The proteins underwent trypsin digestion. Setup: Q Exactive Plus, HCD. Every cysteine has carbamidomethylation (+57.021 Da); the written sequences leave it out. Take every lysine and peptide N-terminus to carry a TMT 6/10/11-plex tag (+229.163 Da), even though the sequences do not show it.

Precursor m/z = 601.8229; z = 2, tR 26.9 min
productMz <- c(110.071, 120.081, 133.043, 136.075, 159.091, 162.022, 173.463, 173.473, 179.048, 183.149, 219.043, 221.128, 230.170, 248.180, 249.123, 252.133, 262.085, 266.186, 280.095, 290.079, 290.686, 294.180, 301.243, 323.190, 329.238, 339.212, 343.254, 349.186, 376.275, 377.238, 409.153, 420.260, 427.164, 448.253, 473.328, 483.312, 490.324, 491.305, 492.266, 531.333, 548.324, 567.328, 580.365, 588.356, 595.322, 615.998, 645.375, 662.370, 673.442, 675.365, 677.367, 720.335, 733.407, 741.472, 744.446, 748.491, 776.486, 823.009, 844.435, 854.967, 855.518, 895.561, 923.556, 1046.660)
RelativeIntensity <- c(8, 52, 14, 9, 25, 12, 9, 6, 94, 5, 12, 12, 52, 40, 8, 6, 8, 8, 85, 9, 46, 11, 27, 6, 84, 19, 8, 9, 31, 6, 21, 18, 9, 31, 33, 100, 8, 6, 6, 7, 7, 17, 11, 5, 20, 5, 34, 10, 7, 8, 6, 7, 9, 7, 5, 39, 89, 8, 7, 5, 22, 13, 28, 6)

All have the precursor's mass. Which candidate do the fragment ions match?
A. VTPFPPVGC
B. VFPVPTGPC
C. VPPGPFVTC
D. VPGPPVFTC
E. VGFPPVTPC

D, that is, VPGPPVFTC. Matching b and y ions: 2 for A, 2 for B, 5 for C, 9 for D and 2 for E.

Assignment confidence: high
Ions assigned:
y1+ 179.048
y2+ 280.095
y3+ 427.164
y6+ 720.335
b1+ 329.238
b3+ 483.312
b4+ 580.365
b6+ 776.486
b7+ 923.556
y2-H2O+ 262.085
y3-H2O+ 409.153
a1+ 301.243
a6+ 748.491
a7+ 895.561
FT-CO internal 221.128
FT internal 249.123
PGP internal 252.133
PPV internal 294.180
PGPP internal 349.186
PGPPV internal 448.253
PGPPVF internal 595.322
imm F 120.081
imm C(cam) 133.043
whole tag 230.170